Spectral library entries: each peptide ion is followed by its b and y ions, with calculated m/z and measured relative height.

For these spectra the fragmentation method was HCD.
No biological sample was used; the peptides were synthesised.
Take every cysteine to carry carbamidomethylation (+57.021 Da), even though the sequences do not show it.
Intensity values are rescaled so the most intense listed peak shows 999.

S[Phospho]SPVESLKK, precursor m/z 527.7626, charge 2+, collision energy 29
400.7475 ... 999 <y7++>
800.4876 ... 360 <y7+>
703.4349 ... 320 <y6+>
604.3665 ... 190 <y5+>
147.1128 ... 130 <y1+>
444.2635 ... 100 <y8++>
475.3239 ... 80 <y4+>
887.5197 ... 60 <y8+>
275.2078 ... 40 <y2+>
255.0377 ... 20 <b2+>
388.2918 ... 20 <y3+>

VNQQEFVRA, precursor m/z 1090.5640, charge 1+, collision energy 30
492.2929 ... 999 <y4+>
1001.5163 ... 959 <b8+>
599.2784 ... 649 <b5+>
746.3468 ... 589 <b6+>
470.2358 ... 480 <b4+>
342.1772 ... 460 <b3+>
877.4526 ... 280 <y7+>
845.4152 ... 270 <b7+>
345.2245 ... 180 <y3+>
246.1561 ... 170 <y2+>
621.3355 ... 170 <y5+>
749.3940 ... 170 <y6+>
214.1186 ... 150 <b2+>
991.4955 ... 120 <y8+>

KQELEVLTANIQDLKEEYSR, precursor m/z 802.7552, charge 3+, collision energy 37
683.2995 ... 999 <y5+>
924.4785 ... 904 <y7+>
1039.5055 ... 864 <y8+>
1167.5641 ... 850 <y9+>
811.3945 ... 742 <y6+>
727.3985 ... 634 <b6+>
554.2569 ... 607 <y4+>
425.2143 ... 432 <y3+>
840.4825 ... 351 <b7+>
1394.6910 ... 351 <y11+>
628.3301 ... 337 <b5+>
1280.6481 ... 297 <y10+>
175.1190 ... 270 <y1+>
1566.7759 ... 256 <y13+>
257.1608 ... 243 <b2+>
1465.7281 ... 243 <y12+>
499.2875 ... 202 <b4+>
1126.6102 ... 202 <b10+>
386.2034 ... 189 <b3+>
783.8915 ... 175 <y13++>
1012.5673 ... 162 <b9+>
262.1510 ... 148 <y2+>
733.3677 ... 148 <y12++>
406.2009 ... 135 <y6++>
697.8492 ... 121 <y11++>
1679.8599 ... 121 <y14+>
640.8277 ... 108 <y10++>
941.5302 ... 108 <b8+>
584.2856 ... 94 <y9++>
520.2563 ... 54 <y8++>
889.9678 ... 54 <y15++>
954.4891 ... 40 <y16++>
1239.6943 ... 40 <b11+>
364.2029 ... 27 <b6++>
420.7449 ... 27 <b7++>
563.8088 ... 27 <b10++>
620.3508 ... 27 <b11++>
1778.9283 ... 27 <y15+>
314.6687 ... 13 <b5++>
1011.0311 ... 13 <y17++>

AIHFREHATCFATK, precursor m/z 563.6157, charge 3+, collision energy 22
752.8593 ... 999 <y12++>
684.3299 ... 700 <y11++>
446.2328 ... 275 <b7++>
322.1874 ... 250 <b3+>
481.7514 ... 250 <b8++>
721.3433 ... 200 <b12++>
147.1128 ... 175 <y1+>
727.3444 ... 175 <y6+>
771.8672 ... 150 <b13++>
185.1284 ... 125 <b2+>
610.7957 ... 125 <y10++>
798.3815 ... 125 <y7+>
532.2752 ... 100 <b9++>
685.8248 ... 100 <b11++>
248.1605 ... 75 <y2+>
468.2238 ... 75 <y8++>
612.2905 ... 50 <b10++>
626.2966 ... 50 <y5+>

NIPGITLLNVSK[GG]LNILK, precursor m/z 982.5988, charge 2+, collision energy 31
869.0353 ... 999 <y15++>
1142.6892 ... 220 <y9+>
929.5778 ... 190 <y7+>
1469.9050 ... 150 <y12+>
1255.7732 ... 120 <y10+>
228.1343 ... 90 <b2+>
487.3239 ... 90 <y4+>
1028.6462 ... 80 <y8+>
1368.8573 ... 80 <y11+>
260.1969 ... 70 <y2+>
1737.0632 ... 70 <y15+>
709.4243 ... 60 <b7+>
147.1128 ... 50 <y1+>
600.4079 ... 40 <y5+>
842.5458 ... 40 <y6+>

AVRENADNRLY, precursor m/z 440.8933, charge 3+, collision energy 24
570.2994 ... 999 <b5+>
575.7836 ... 919 <y9++>
565.3093 ... 889 <y4+>
680.3362 ... 859 <y5+>
182.0812 ... 519 <y1+>
513.7574 ... 330 <b9++>
625.3178 ... 320 <y10++>
321.1719 ... 170 <b6++>
378.6854 ... 170 <b7++>
641.3365 ... 150 <b6+>
751.3734 ... 140 <y6+>
285.6534 ... 120 <b5++>
451.2664 ... 100 <y3+>
171.1128 ... 90 <b2+>
456.2565 ... 70 <b4+>
756.3635 ... 60 <b7+>
295.1652 ... 50 <y2+>
327.2139 ... 50 <b3+>
376.1903 ... 50 <y6++>
340.6718 ... 40 <y5++>

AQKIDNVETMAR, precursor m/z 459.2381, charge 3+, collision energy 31
478.2442 ... 999 <y4+>
607.2868 ... 849 <y5+>
670.3519 ... 370 <b6+>
175.1190 ... 350 <y1+>
377.1966 ... 240 <y3+>
246.1561 ... 190 <y2+>
200.1030 ... 160 <b2+>
769.4203 ... 100 <b7+>
556.3090 ... 90 <b5+>
588.8057 ... 90 <y10++>
335.6796 ... 60 <b6++>
706.3552 ... 60 <y6+>
441.2820 ... 40 <b4+>
820.3982 ... 40 <y7+>
935.4251 ... 40 <y8+>
239.6257 ... 30 <y4++>
328.1979 ... 30 <b3+>
1048.5092 ... 30 <y9+>
385.2138 ... 20 <b7++>

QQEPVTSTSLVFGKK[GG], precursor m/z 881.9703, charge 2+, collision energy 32
593.3406 ... 999 <y4+>
446.2722 ... 849 <y3+>
261.1557 ... 500 <y1+>
1377.7737 ... 490 <y12+>
1181.6525 ... 450 <y10+>
692.4090 ... 380 <y5+>
386.1670 ... 340 <b3+>
389.2507 ... 340 <y2+>
1080.6047 ... 340 <y9+>
257.1244 ... 330 <b2+>
892.5251 ... 240 <y7+>
993.5728 ... 180 <y8+>
805.4930 ... 130 <y6+>
483.2198 ... 80 <b4+>

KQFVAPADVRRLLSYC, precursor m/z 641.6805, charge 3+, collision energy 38
533.7949 ... 999 <y8++>
833.9403 ... 609 <y14++>
179.0485 ... 290 <y1+>
897.9696 ... 270 <y15++>
760.4061 ... 250 <y13++>
710.8719 ... 220 <y12++>
675.3533 ... 210 <y11++>
342.1118 ... 110 <y2+>
257.1608 ... 70 <b2+>
811.4131 ... 50 <y6+>
404.2292 ... 30 <b3+>
574.3348 ... 30 <b5+>
1066.5826 ... 30 <y8+>
429.1439 ... 20 <y3+>
503.2976 ... 20 <b4+>
591.3084 ... 20 <y9++>
791.4648 ... 20 <b14++>
857.4516 ... 20 <b8+>
1349.6995 ... 20 <y11+>

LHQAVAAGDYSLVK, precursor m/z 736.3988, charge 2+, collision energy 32
251.1503 ... 999 <b2+>
379.2088 ... 410 <b3+>
1221.6473 ... 380 <y12+>
1093.5887 ... 370 <y11+>
923.4833 ... 330 <y9+>
679.8568 ... 210 <y13++>
1022.5517 ... 200 <y10+>
609.3607 ... 170 <y5+>
852.4462 ... 170 <y8+>
450.2459 ... 160 <b4+>
147.1128 ... 120 <y1+>
549.3143 ... 120 <b5+>
781.4091 ... 120 <y7+>
446.2973 ... 90 <y4+>
246.1812 ... 70 <y2+>
620.3515 ... 70 <b6+>
863.4370 ... 60 <b9+>
359.2653 ... 50 <y3+>
691.3886 ... 50 <b7+>
1113.5323 ... 50 <b11+>
724.3876 ... 20 <y6+>
432.2221 ... 10 <b9++>
1226.6165 ... 10 <b12+>